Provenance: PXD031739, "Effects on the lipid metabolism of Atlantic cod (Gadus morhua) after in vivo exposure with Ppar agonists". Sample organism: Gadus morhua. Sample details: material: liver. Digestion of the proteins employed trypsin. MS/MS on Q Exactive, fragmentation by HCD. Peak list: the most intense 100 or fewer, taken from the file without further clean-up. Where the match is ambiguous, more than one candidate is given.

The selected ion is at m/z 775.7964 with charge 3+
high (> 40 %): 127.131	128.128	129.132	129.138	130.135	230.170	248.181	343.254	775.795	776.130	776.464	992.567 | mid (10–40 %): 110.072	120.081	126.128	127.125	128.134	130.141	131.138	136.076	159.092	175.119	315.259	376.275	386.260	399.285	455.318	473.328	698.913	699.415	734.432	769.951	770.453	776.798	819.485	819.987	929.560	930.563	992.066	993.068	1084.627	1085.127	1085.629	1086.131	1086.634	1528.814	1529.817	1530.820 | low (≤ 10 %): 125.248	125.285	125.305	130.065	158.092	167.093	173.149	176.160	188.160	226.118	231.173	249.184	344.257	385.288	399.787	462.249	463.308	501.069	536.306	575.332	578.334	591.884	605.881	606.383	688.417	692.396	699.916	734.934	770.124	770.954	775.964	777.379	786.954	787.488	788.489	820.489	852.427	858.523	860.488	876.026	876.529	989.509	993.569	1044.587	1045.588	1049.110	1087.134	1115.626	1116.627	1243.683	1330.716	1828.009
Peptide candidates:
1. [TMT6plex]-LPK[TMT6plex]PTSQADAAVLLGMVR - 99%
Monoisotopic mass: 2324.3656 Da | Matched intensity: 76% | Bonds covered: 13 of 17 | From protein: E1 ubiquitin-activating enzyme (uba7, A0A8C5ALW7) | Position in protein: 307-324 | Observed mass: 2324.367 Da
Fragment assignments: 230.170 [cleaved tag] | 776.464 [precursor+++ iso2] | 776.130 [precursor+++ iso1] | 775.795 [precursor+++] | 127.131 [tag reporter] | 130.135 [tag reporter] | 992.567 [y17++ iso1] | 128.128 [tag reporter] | 129.138 [tag reporter] | 343.254 [b1] | 129.132 [tag reporter] | 130.141 [tag reporter] | 127.125 [tag reporter] | 131.138 [tag reporter] | 128.134 [tag reporter] | 992.066 [y17++] | 993.068 [y17++ iso2] | 929.560 [y9] | 126.128 [tag reporter] | 698.913 [b9++] | 1529.817 [y15 iso1] | 1528.814 [y15] | 770.453 [y7-NH3] | 315.259 [a1] | 769.951 [b11++] | 699.415 [b9++ iso1] | 175.119 [y1] | 776.798 [precursor+++ iso3] | 819.485 [b12++] | 930.563 [y9 iso1] | 819.987 [b12++ iso1] | 734.432 [b10++] | 399.285 [b3++] | 1530.820 [y15 iso2] | 688.417 [y6] | 231.173 [cleaved tag iso1] | 734.934 [b10++ iso1] | 1044.587 [y10] | 993.569 [y17++ iso3] | 1116.627 [y11 iso1] | 1115.626 [y11] | 876.529 [b13++ iso1] | 858.523 [y8] | 876.026 [b13++] | 605.881 [b7++] | 787.488 [y7] | 770.124 [precursor-NH3+++] | 1045.588 [y10 iso1] | 462.249 [y4] | 575.332 [y5] | 820.489 [b12++ iso2] | 344.257 [b1 iso1] | 699.916 [b9++ iso2] | 399.787 [b3++ iso1] | 1330.716 [y13] | 606.383 [b7++ iso1] | 788.489 [y7 iso1] | 1243.683 [y12] | 158.092 [y1-NH3]